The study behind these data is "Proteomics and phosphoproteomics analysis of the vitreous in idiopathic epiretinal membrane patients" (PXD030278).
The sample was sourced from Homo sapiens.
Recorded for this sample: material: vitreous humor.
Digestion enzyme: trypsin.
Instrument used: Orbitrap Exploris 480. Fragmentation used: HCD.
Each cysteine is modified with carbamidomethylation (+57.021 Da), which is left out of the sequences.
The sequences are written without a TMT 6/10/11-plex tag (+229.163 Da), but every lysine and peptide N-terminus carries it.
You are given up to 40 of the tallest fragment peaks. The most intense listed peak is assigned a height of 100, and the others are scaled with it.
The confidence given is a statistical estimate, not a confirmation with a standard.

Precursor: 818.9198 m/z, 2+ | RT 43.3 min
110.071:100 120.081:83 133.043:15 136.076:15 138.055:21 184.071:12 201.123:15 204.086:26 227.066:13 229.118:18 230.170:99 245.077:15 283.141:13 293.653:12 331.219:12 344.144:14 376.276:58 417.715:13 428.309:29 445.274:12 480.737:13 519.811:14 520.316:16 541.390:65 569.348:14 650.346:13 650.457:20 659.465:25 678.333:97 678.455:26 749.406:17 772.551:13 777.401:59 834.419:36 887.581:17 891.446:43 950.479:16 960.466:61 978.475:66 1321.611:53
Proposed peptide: TMSEVGGSVEDLIA (confidence 99%)
Formula: C66[13C]4H118N15[15N]O26S; Calculated mass: 1635.8228 Da; Error: +1.3 ppm; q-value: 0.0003; From protein: Cathepsin D (CTSD, P07339); Position in protein: 35-48; Peptide ends: one end was not made by the enzyme; Stretches of unproven order: M2-E4, V9-D11, L12-A14
Peaks accounted for: {"cleaved tag": 230.170, "b1+": 331.219, "internal VED": 344.144, "b4+": 678.333, "a5+": 749.406, "b5+": 777.401, "b6+": 834.419, "b7+": 891.446, "a8+": 950.479, "b8-H2O+": 960.466, "b8+": 978.475, "b11+": 1321.611}